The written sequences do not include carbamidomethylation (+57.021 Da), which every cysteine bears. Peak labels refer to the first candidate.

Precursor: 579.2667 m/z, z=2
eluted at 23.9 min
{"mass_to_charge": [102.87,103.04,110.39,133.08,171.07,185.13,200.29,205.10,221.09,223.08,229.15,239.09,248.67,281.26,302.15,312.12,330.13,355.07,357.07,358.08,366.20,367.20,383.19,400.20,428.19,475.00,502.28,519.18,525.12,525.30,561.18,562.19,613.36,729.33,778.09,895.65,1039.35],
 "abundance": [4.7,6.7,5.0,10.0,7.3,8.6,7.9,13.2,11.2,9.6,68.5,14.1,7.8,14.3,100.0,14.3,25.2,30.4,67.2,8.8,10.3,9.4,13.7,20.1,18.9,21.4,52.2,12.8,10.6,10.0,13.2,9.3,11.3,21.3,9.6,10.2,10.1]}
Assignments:
302.15	y2+
330.13	b3+
729.33	y6+
428.19	internal-PGSW
312.12	b3-H2O+
205.10	y1+
Leading candidate: EEAVPGSWPW
Confidence in the match: probable, 85%
Modified residues: none; Elemental formula: C55H72N12O16; Calculated mass: 1156.5189 Da; Matched intensity: 28%; Bonds covered: 4 of 9; From protein: Chymotrypsinogen A (P00766); Location: 20-29; Cleavage: one end was not made by the enzyme; Residues the ladder does not order: E1-A3, P5-W8

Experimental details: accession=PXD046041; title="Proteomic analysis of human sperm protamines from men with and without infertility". Material from Homo sapiens was analysed. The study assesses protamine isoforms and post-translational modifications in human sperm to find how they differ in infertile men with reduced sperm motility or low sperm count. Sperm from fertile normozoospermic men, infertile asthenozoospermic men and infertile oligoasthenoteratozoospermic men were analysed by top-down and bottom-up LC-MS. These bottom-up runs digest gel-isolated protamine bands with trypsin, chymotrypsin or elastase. Sample conditions: material: sperm; extract: acid-extracted protamines, gel bands of protamine 1 and 2. Digestion was done with chymotrypsin. The instrument used was Orbitrap Fusion Lumos.